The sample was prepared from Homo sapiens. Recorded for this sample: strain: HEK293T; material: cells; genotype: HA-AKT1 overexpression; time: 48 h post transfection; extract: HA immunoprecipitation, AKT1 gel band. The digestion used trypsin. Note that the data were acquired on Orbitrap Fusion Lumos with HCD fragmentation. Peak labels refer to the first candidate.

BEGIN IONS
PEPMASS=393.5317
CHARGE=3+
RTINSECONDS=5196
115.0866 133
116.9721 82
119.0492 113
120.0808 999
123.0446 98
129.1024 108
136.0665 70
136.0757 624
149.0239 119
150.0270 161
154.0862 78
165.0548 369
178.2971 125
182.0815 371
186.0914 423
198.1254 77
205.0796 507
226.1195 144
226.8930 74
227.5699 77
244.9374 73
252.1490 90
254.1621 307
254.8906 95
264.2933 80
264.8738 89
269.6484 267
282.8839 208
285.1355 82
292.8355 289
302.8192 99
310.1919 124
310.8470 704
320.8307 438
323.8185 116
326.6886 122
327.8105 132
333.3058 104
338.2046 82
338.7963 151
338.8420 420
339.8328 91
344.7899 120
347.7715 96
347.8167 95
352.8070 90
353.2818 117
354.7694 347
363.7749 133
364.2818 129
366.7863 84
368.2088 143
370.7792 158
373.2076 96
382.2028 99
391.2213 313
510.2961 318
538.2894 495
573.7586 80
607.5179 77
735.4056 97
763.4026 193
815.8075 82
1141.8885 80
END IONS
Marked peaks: 182.0815: y1, 254.1621: b2, 391.2213: b3, 538.2894: b4, 269.6484: b4²⁺, 763.4026: b6, 382.2028: b6²⁺, 373.2076: b3-H2O, 510.2961: a4, 735.4056: a6, 120.0808: immonium F, 136.0757: immonium Y
Sequence: RPHFPQFSY, 98%
Modifications: none | Molecular formula: C57H75N15O13 | Monoisotopic mass: 1177.5669 Da | Error: +5.4 ppm | Matched intensity: 34% | Bonds covered: 5 of 8 | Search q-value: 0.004 | Neutral mass: 1177.573 Da | Specificity: one end was not made by the enzyme